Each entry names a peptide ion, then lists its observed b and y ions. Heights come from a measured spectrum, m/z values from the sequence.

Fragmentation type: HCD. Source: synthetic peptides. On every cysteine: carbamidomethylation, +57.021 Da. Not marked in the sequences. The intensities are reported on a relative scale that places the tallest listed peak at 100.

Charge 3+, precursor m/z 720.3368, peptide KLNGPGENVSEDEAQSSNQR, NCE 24
175.119	7	y1+
242.186	3	b2+
303.178	11	y2+
356.229	7	b3+
360.175	13	y6++
395.694	9	y7++
405.709	7	b8++
413.251	2	b4+
417.220	13	y3+
455.243	10	b9++
460.215	3	y8++
498.759	9	b10++
504.252	38	y4+
517.729	6	y9++
563.280	6	b11++
591.284	95	y5+
620.794	20	b12++
625.766	4	y11++
675.300	6	y12++
685.315	24	b13++
696.367	11	b7+
719.343	76	y6+
720.834	100	b14++
784.863	14	b15++
790.380	47	y7+
810.410	21	b8+
828.379	15	b16++
902.391	4	y17++
909.479	30	b9+
919.423	14	y8+
992.946	5	b19++
996.511	11	b10+
1034.450	18	y9+
1125.553	14	b11+
1163.492	6	y10+
1240.580	5	b12+
1250.524	9	y11+
1369.623	3	b13+
1440.660	4	b14+

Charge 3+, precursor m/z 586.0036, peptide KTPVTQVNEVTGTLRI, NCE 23
132.102	2	y1+
230.150	7	b2+
288.203	2	y2+
328.192	2	b6++
330.706	12	y6++
377.727	3	b7++
380.240	5	y7++
401.287	5	y3+
426.271	6	b4+
434.748	6	b8++
499.269	47	b9++
501.783	3	y9++
502.335	8	y4+
527.319	3	b5+
548.803	12	b10++
559.356	47	y5+
599.327	15	b11++
627.838	2	b12++
655.377	12	b6+
660.404	100	y6+
665.870	3	y12++
754.446	13	b7+
759.472	19	y7+
763.930	7	y14++
812.954	2	b15++
868.489	7	b8+
888.515	6	y8+
997.531	29	b9+
1002.558	6	y9+
1096.600	6	b10+

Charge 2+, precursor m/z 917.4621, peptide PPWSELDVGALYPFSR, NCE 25
381.192	17	b3+
468.224	4	b4+
506.272	51	y4+
597.267	19	b5+
669.336	31	y5+
710.351	24	b6+
782.420	19	y6+
820.409	18	y14++
825.378	71	b7+
853.457	8	y7+
868.936	100	y15++
910.478	69	y8+
924.446	27	b8+
981.468	6	b9+
1009.547	74	y9+
1052.505	7	b10+
1124.573	32	y10+
1165.589	20	b11+
1237.658	31	y11+
1328.652	23	b12+
1366.700	8	y12+
1453.732	29	y13+
1639.812	20	y14+

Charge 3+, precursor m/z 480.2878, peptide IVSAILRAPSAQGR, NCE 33
175.119	2	y1+
213.160	5	b2+
478.275	4	y9++
534.817	6	y10++
570.336	6	y11++
613.852	100	y12++
615.321	4	y6+
663.386	19	y13++
686.358	4	y7+

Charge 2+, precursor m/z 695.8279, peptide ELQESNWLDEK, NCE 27
147.113	11	y1+
243.134	15	b2+
276.155	28	y2+
371.193	14	b3+
391.182	52	y3+
446.214	2	y7++
500.235	4	b4+
504.266	36	y4+
574.765	31	y9++
631.307	7	y10++
690.346	27	y5+
804.389	32	y6+
887.389	4	b7+
891.421	89	y7+
1020.463	100	y8+
1115.500	1	b9+
1148.522	44	y9+

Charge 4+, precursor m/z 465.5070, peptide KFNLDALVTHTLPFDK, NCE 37
147.113	34	y1+
262.140	41	y2+
276.171	5	b2+
320.171	6	y8+++
390.214	41	b3+
409.208	15	y3+
429.229	38	y7++
479.753	20	y8++
503.298	25	b4+
506.261	100	y4+
529.287	9	y9++
585.830	4	y10++
618.325	23	b5+
619.345	25	y5+
689.362	18	b6+
720.393	33	y6+
857.452	15	y7+
958.499	12	y8+
1057.568	4	y9+

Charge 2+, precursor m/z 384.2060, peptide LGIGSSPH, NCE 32
156.077	33	y1+
171.113	16	b2+
253.130	100	y2+
340.162	10	y3+
427.194	8	y4+
484.215	58	y5+
597.299	9	y6+
654.321	31	y7+

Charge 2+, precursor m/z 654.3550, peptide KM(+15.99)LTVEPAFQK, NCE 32
147.113	28	y1+
275.171	22	y2+
276.138	33	b2+
389.222	11	b3+
422.240	22	y3+
493.277	11	y4+
589.338	17	b5+
590.330	100	y5+
718.380	28	b6+
719.372	33	y6+
818.441	28	y7+
886.470	28	b8+
919.488	50	y8+
1032.572	56	y9+
1161.597	6	b10+
1179.608	22	y10+

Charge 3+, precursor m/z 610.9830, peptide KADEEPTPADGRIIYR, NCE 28
175.119	8	y1+
200.139	8	b2+
315.166	9	b3+
386.180	2	b7++
389.240	94	y6++
444.209	3	b4+
530.799	9	y9++
573.251	13	b5+
581.322	4	y10++
629.849	100	y11++
694.370	22	y12++
758.891	38	y13++
771.352	4	b7+
777.473	5	y6+
816.405	68	y14++
851.923	91	y15++
1054.469	21	b10+

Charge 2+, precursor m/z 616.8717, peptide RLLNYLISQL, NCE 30
132.102	6	y1+
260.160	16	y2+
330.695	9	b5++
347.193	24	y3+
383.277	3	b3+
387.237	21	b6++
443.779	8	b7++
460.277	3	y4+
487.295	6	b8++
497.319	10	b4+
660.383	55	b5+
773.467	90	b6+
886.551	100	b7+
973.583	31	b8+
1101.641	12	b9+

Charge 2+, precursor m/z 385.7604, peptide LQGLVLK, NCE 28
147.113	14	y1+
242.150	22	b2+
260.197	27	y2+
299.171	9	b3+
329.218	3	y6++
359.265	9	y3+
412.255	2	b4+
472.349	3	y4+
511.324	3	b5+
529.371	100	y5+
657.429	49	y6+

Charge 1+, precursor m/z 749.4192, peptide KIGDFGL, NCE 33
189.123	10	y2+
242.186	18	b2+
299.208	24	b3+
336.192	36	y3+
414.235	100	b4+
508.240	10	y5+
561.303	32	b5+
618.325	17	b6+
621.324	26	y6+